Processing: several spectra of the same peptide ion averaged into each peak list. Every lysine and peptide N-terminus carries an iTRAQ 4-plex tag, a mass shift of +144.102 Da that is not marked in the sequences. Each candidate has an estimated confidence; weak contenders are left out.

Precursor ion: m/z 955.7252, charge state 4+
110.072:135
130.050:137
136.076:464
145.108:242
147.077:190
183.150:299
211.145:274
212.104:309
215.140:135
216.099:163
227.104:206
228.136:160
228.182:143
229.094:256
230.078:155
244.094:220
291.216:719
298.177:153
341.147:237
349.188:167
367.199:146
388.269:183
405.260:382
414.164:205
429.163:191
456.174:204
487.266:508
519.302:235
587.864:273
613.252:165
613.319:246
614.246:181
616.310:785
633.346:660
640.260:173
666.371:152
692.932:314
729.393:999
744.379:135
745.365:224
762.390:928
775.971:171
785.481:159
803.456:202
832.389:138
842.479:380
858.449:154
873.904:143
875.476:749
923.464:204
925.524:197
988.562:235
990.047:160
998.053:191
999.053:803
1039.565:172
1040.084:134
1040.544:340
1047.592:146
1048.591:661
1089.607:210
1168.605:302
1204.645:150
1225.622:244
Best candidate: KSPSDVKPLPSPDTDVPLSSVEIENPETS[+79.9663]DQ, outside chance; alternatively KSPSDVKPLPS[+79.9663]PDTDVPLSSVEIENPETSDQ, outside chance; alternatively KSPSDVKPLPSPDTDVPLSSVEIENPET[+79.9663]SDQ, outside chance; alternatively KSPSDVKPLPSPDTDVPLSS[+79.9663]VEIENPETSDQ, outside chance
Marked peaks under the best match:
y1: 147.077
b5: 803.456
b7^2+: 587.864
b9^2+: 692.932
b15^2+: 999.053
b15^3+: 666.371
b16^2+: 1048.591
y1-NH3: 130.050
y2-H2O: 244.094
b11-H2O^2+: 775.971
b15-H2O^2+: 990.047
cleaved tag: 145.108

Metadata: Material from Plasmodium falciparum was analysed. How were the ions fragmented? By HCD.